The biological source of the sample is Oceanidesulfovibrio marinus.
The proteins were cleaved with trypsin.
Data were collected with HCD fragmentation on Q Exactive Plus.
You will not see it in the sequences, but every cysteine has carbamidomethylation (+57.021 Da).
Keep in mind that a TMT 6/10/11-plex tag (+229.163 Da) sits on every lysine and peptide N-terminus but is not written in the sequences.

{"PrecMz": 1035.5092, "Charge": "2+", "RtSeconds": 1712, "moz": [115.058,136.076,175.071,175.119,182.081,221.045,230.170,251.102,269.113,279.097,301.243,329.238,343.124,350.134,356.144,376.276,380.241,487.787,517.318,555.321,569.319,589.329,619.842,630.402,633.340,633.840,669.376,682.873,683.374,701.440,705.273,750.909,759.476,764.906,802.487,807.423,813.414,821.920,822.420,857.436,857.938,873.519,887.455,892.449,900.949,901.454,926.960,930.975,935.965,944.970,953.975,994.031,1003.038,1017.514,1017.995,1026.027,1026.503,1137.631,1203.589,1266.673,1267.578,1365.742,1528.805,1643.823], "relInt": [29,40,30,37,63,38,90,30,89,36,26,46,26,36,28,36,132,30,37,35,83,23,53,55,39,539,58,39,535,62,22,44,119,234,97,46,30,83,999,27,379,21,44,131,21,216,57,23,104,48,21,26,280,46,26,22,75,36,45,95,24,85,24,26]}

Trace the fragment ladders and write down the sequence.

Neutral mass 2069.004 Da (precursor m/z 1035.5092, 2+).

The y ions, taken from the C-terminus, build up from water plus a proton (19.018):
y1 182.081: +163.063 = Y
y2 269.113: +87.032 = S
y3 356.144: +87.031 = S
y ion 705.273: +349.129 = tentatively W + Y, order unknown
MH+ minus the last y ion: 1364.74 = an unresolved gap

Reading the b ions from the N-terminus, with a proton (1.007) as the start:
b ion 759.476: +758.469 = an unresolved gap
b ion 873.519: +114.043 = N
b ion 1137.631: +264.112 = tentatively T + Y, order unknown
b ion 1266.673: +129.042 = E
b ion 1365.742: +99.069 = V
b ion 1528.805: +163.063 = Y
b ion 1643.823: +115.018 = D

From b 1643.823, y 356.144 and the neutral mass: 71.05 = A

That gives [758.469 Da]N[264.112 Da]EVYDASSY; these steps do not settle the rest.

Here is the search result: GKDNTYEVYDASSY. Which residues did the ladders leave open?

- (tmt)-GK(tmt)D: calculated 758.469, observed 758.469
- TY: calculated 264.111, observed 264.112
Its calculated mass is 2069.000 Da, and the precursor gives 2069.004.

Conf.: near certain
Fragment assignments: [(136.076, "imm(Y)"), (175.071, "int(SS)"), (182.081, "y1+"), (230.170, "tag ion"), (251.102, "y2-H2O+"), (269.113, "y2+"), (279.097, "int(YD)"), (350.134, "int(YDA)"), (356.144, "y3+"), (633.840, "b7++"), (683.374, "b8++"), (705.273, "y6+"), (759.476, "b3+"), (764.906, "b9++"), (813.414, "b10-H2O++"), (822.420, "b10++"), (857.938, "b11++"), (873.519, "b4+"), (892.449, "b12-H2O++"), (901.454, "b12++"), (935.965, "b13-H2O++"), (944.970, "b13++"), (1026.503, "prec-H2O++"), (1137.631, "b6+"), (1266.673, "b7+"), (1365.742, "b8+"), (1528.805, "b9+"), (1643.823, "b10+")]